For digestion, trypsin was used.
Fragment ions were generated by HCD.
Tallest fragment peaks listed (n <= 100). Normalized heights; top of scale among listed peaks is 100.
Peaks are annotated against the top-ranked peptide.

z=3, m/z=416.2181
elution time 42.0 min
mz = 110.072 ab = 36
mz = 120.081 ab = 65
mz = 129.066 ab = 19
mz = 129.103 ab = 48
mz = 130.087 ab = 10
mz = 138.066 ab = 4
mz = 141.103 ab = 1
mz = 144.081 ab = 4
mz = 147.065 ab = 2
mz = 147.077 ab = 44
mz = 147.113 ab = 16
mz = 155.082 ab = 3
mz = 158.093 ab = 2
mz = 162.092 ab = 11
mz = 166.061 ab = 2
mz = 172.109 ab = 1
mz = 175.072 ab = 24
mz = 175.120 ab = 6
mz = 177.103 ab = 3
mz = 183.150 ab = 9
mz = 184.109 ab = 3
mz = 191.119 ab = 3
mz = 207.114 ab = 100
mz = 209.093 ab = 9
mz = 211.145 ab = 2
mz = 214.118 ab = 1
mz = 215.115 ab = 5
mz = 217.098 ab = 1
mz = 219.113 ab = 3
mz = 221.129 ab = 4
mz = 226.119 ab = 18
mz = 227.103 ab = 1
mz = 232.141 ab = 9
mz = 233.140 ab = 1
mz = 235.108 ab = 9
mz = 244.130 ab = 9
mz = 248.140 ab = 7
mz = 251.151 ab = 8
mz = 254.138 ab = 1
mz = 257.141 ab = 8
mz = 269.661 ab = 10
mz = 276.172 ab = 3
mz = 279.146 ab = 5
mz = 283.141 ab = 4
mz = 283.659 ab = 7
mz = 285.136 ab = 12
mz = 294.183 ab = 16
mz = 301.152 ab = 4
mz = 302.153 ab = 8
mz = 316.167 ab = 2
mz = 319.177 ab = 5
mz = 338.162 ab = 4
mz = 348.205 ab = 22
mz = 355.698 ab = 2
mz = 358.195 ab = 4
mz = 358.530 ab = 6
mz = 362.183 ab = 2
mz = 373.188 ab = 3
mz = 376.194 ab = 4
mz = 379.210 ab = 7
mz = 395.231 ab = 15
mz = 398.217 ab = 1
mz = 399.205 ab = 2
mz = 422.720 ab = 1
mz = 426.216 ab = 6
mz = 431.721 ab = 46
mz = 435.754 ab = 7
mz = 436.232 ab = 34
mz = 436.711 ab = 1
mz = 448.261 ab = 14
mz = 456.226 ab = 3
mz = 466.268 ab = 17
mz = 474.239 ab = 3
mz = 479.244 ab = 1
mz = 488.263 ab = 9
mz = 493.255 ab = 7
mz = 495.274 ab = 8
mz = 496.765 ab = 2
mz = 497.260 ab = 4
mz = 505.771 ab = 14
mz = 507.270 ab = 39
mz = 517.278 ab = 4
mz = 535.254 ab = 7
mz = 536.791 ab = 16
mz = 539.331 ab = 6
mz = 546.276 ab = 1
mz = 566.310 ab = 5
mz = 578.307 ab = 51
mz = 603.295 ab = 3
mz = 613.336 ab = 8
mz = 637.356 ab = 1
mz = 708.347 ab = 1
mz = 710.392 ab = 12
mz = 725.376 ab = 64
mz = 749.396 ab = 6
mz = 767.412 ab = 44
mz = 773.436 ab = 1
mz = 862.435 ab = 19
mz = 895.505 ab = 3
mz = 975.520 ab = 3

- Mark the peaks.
  y1+ +R (175.120), y2+ +G (232.141), y3+ +F (379.210), y4+ +G (436.232), y5+ +A (507.270), y5++ (254.138), y6+ +A (578.307), y7+ +F (725.376), y8+ +H (862.435), y8++ (431.721), y9+ +L (975.520), y9++ (488.263), y10++ +P (536.791), y10+++ (358.195), b2+ +SS (175.072), y1-NH3+ (158.093), y2-NH3+ (215.115), y3-NH3+ (362.183), y7-NH3+ (708.347), a2+ (147.077), a3+ (244.130), int(AG) (129.066), int(PL-CO) (183.150), int(FA-CO) (191.119), int(PL) (211.145), int(FA) (219.113), int(LH) (251.151), int(HF-CO) (257.141), int(HF) (285.136), int(PLH) (348.205), int(LHF) (398.217), int(PLHF) (495.274), int(PLHFA) (566.310), Imm-H (110.072), Imm-F (120.081)

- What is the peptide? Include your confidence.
  SSPLHFAAGFGR
Conf.: almost certain, 99%
Runners-up: none found